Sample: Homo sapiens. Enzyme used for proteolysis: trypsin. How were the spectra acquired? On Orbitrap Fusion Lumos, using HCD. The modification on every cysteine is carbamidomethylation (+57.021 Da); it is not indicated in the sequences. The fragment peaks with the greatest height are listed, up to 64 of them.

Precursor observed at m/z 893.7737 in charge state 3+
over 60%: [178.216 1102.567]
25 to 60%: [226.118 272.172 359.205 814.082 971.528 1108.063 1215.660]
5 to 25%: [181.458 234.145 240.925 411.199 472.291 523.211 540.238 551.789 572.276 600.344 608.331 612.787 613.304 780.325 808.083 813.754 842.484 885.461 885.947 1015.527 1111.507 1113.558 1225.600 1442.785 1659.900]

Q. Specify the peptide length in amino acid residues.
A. Peptide length = 22 residues.

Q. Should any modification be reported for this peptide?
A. Yes. On the peptide: cyclisation to pyroglutamate on the N-terminus and a diglycine remnant of ubiquitin on K17.

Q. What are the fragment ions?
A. y2 = 272.17, y3 = 359.21, y4 = 472.29, y5 = 600.34, y6 = 842.48, y7 = 971.53, y8 = 1102.57, y8++ = 551.79, y9 = 1215.66, y9++ = 608.33, y11 = 1442.79, y20+++ = 813.75, b5 = 523.21, b7 = 780.33, y14-NH3++ = 885.46, internal PQ = 226.12, internal PQGQ = 411.20, y20+++ isotope = 814.08

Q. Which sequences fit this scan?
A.
* (pyro)-QEPQGQEIQSENLIMEK(gg)QLSPR - 0.99